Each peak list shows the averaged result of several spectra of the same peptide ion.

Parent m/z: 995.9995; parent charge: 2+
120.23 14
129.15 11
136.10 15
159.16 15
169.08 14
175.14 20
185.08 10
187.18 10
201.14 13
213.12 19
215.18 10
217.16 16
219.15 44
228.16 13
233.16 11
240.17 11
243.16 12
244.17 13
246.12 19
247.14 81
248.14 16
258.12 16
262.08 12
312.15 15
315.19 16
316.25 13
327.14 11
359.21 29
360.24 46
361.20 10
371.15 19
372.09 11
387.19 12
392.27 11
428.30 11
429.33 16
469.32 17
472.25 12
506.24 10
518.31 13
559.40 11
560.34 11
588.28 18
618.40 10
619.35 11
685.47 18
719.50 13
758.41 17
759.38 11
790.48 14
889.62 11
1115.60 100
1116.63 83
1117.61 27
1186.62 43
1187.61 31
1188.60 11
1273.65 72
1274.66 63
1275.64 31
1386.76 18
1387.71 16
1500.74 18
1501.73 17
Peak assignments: 175.14 y1 +R; 469.32 y3 +FF; 758.41 y5 +C[Carbamidomethyl]E; 1115.60 y8 +PFI; 1186.62 y9 +A; 1273.65 y10 +S; 1386.76 y11 +L; 1500.74 y12 +N; 247.14 b2 +VF; 360.24 b3 +L; 588.28 b5-NH3; 219.15 a2; 120.23 Imm-F; 361.20 b3 13C; 759.38 y5 13C; 1116.63 y8 13C; 1187.61 y9 13C; 1274.66 y10 13C; 1387.71 y11 13C; 1501.73 y12 13C
Leading candidate: VFLMNLSAPFIC[Carbamidomethyl]EFFR [high]
Modifications: carbamidomethylation on C12; Monoisotopic mass: 1989.9845 Da

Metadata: Material from Zea mays was analysed. Fragmentation | HCD. Fragment m/z values are accurate only to about 0.5.